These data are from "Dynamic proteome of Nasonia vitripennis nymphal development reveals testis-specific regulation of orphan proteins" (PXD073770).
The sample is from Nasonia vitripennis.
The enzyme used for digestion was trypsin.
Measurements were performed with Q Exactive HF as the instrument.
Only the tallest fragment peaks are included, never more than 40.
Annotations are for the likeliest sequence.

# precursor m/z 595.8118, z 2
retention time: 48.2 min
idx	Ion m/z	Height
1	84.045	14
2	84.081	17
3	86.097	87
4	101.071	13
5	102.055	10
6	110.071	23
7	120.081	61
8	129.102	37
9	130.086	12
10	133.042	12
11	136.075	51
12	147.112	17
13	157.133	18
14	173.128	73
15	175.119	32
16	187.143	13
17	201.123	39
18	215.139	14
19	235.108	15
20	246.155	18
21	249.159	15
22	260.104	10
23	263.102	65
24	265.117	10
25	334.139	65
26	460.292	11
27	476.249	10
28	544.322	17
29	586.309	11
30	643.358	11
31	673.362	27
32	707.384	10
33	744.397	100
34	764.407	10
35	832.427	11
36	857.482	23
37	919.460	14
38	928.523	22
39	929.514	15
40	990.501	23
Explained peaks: 175.119 y1 +R, 544.322 y4 +QIQ, 673.362 y5 +E, 744.397 y6 +A, 857.482 y7 +I, 928.523 y8 +A, 263.102 b2 +FD, 334.139 b3 +A, 235.108 a2, 84.045 immonium E-H2O, 86.097 immonium L/I, 101.071 immonium Q, 102.055 immonium E, 120.081 immonium F
Putative peptide: FDAIAEQIQR
Confidence in the match: 0.99
Mods: none | Calculated mass: 1189.6091 Da | Error: -0.1 ppm | Organism: Nasonia vitripennis | Observed mass: 1189.609 Da | Order taken from the database: F1-D2, Q7-Q9